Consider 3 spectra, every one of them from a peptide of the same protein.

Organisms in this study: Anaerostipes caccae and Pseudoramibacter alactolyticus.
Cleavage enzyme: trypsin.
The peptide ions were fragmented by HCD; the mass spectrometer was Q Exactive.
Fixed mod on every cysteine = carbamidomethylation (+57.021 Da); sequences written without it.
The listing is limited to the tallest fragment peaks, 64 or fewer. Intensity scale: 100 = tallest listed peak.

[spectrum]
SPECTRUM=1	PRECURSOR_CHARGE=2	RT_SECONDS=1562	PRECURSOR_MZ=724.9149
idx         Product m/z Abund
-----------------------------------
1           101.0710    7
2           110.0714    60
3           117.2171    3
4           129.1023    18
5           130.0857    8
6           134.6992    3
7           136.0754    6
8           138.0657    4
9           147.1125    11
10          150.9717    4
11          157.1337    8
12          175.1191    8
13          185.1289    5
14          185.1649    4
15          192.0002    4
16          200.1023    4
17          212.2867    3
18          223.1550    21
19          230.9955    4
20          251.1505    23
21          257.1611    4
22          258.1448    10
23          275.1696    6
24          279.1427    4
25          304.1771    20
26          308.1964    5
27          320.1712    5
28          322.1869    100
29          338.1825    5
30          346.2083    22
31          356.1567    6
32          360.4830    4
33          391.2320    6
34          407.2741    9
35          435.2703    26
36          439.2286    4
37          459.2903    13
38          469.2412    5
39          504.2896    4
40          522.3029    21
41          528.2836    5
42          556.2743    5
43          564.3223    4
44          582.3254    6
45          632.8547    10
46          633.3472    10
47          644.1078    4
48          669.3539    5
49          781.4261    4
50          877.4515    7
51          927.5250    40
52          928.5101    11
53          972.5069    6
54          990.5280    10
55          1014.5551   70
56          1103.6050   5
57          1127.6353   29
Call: AIHISPGNSLIAQK (confident)
Fragment assignments:
mz,ion
322.1869,b3
1014.5551,y10
110.0714,Imm-H
927.5250,y9
1127.6353,y11
435.2703,b4
251.1505,int. IH
346.2083,y3
522.3029,b5
223.1550,int. IH-CO
304.1771,b3-H2O
129.1023,y1-H2O
459.2903,y4
147.1125,y1
632.8547,y12++
258.1448,y2-NH3
990.5280,b10
407.2741,a4
157.1337,a2
130.0857,y1-NH3
101.0710,Imm-Q
877.4515,b9
275.1696,y2
356.1567,int. SPGN
582.3254,int. PGNSLI
185.1289,b2
338.1825,int. HIS
320.1712,int. HIS-H2O
469.2412,int. PGNSL
439.2286,b9++
504.2896,b5-H2O
200.1023,int. AQ
257.1611,y2-H2O
564.3223,y11++

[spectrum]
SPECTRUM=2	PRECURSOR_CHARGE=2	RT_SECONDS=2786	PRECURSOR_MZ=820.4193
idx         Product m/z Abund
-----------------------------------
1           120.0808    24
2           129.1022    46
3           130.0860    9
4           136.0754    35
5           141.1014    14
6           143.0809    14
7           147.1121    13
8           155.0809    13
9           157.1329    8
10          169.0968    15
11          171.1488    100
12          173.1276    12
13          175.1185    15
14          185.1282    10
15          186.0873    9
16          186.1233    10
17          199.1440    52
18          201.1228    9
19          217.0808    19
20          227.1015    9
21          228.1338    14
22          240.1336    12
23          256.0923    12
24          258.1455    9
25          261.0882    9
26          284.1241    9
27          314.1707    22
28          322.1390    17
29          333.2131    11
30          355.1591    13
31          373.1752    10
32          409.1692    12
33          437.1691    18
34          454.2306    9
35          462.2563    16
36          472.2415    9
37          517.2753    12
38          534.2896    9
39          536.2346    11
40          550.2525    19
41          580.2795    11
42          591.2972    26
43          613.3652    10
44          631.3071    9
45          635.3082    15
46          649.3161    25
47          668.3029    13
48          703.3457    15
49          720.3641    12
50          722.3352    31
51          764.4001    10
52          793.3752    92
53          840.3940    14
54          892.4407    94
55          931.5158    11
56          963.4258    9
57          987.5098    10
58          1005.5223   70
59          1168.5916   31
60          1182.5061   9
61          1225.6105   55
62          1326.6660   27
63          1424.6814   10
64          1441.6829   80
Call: VVDTGYLVAMEESVK (confident)
Fragment assignments:
mz,ion
171.1488,a2
892.4407,y8
793.3752,y7
1441.6829,y13
1005.5223,y9
1225.6105,y11
199.1440,b2
129.1022,y1-H2O
136.0754,Imm-Y
722.3352,y6
1168.5916,y10
1326.6660,y12
591.2972,y5
314.1707,b3
217.0808,int. DT
437.1691,int. DTGY
322.1390,int. TGY
462.2563,y4
635.3082,b6
147.1121,y1
333.2131,y3
987.5098,y9-H2O
454.2306,b5-H2O
472.2415,b5
261.0882,int. ME
130.0860,y1-NH3

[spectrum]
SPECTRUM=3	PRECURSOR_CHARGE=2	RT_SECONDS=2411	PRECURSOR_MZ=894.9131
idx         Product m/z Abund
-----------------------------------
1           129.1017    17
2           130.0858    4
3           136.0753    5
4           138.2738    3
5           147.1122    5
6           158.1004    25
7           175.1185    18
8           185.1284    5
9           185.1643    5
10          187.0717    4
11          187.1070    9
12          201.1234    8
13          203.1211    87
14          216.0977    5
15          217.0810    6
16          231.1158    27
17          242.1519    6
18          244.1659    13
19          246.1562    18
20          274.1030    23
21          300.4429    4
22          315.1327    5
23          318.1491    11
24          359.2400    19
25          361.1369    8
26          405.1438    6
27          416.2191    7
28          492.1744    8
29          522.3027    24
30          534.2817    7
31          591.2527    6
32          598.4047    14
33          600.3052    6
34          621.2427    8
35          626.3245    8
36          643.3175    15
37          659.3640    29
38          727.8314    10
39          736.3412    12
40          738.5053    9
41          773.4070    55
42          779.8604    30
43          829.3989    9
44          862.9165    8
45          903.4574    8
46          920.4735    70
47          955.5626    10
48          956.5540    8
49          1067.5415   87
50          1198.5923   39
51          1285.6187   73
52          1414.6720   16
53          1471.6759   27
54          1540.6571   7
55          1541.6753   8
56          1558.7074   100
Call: MVSGESMFFNHYIAR (confident)
Fragment assignments:
mz,ion
1558.7074,y13
203.1211,a2
1067.5415,y8
1285.6187,y10
920.4735,y7
773.4070,y6
1198.5923,y9
779.8604,y13++
659.3640,y5
1471.6759,y12
231.1158,b2
522.3027,y4
274.1030,int. SGE
359.2400,y3
175.1185,y1
246.1562,y2
1414.6720,y11
643.3175,y10++
736.3412,y12++
318.1491,b3
727.8314,y12-NH3++
829.3989,y14++
187.1070,int. VS
1541.6753,y13-NH3
361.1369,int. SGES
903.4574,y7-NH3
534.2817,y8++
217.0810,int. ES
405.1438,int. GESM
591.2527,b6
185.1284,int. IA
136.0753,Imm-Y
187.0717,int. GE

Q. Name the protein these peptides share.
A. TIGR00266 family protein (HMP0721_0208, E6MDX5, Pseudoramibacter alactolyticus).

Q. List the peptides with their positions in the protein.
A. MVSGESMFFNHYIAR (53-67), AIHISPGNSLIAQK (84-97), VVDTGYLVAMEESVK (158-172).

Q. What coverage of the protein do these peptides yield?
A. Coverage by residue: 44 of 224 (20%).